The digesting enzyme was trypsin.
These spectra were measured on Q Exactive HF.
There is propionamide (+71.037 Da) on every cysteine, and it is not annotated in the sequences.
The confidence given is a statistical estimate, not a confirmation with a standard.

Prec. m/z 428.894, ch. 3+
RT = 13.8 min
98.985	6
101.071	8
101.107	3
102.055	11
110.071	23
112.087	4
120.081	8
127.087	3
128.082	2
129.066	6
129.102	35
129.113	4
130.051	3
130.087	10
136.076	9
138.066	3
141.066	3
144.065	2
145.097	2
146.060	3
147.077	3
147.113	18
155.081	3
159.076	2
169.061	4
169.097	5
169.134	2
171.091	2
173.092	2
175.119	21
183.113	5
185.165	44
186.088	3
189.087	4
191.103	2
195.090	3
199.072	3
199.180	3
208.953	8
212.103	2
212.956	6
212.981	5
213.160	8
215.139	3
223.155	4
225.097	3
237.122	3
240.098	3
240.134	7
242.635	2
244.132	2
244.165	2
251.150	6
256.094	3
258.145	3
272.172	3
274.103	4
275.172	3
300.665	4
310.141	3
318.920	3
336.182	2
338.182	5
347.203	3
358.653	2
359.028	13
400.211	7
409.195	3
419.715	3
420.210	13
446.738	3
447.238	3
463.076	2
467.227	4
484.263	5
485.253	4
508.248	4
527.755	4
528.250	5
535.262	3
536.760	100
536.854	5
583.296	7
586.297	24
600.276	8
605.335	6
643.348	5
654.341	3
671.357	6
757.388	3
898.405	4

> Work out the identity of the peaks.
imm(Q) 101.071
imm(E) 102.055
imm(R-NH3) 112.087
imm(R) 129.113
y1 175.119
a2 185.165
b2 213.160
int. GSE-H2O 256.094
int. GSE 274.103
y5(2+) 300.665
y6(2+) 336.182
y7(2+) 400.211
y4-H2O 485.253
y9(2+) 508.248
y10-H2O(2+) 527.755
y10-NH3(2+) 528.250
y10(2+) 536.760
y5-NH3 583.296
y11(2+) 586.297
y6 671.357

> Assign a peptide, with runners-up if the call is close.
LVGSEQAPGRDR
Est. probability: 99%
Competing matches: -

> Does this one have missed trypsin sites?
Yes; the enzyme missed 1, after R10.

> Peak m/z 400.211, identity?
The peak at m/z 400.211 is the ion y7(2+), which here means the last 7 residues (QAPGRDR), charge 2+.

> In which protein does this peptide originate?
Rab-like protein 6 (RABL6, Q08DA0), residues 8 to 19.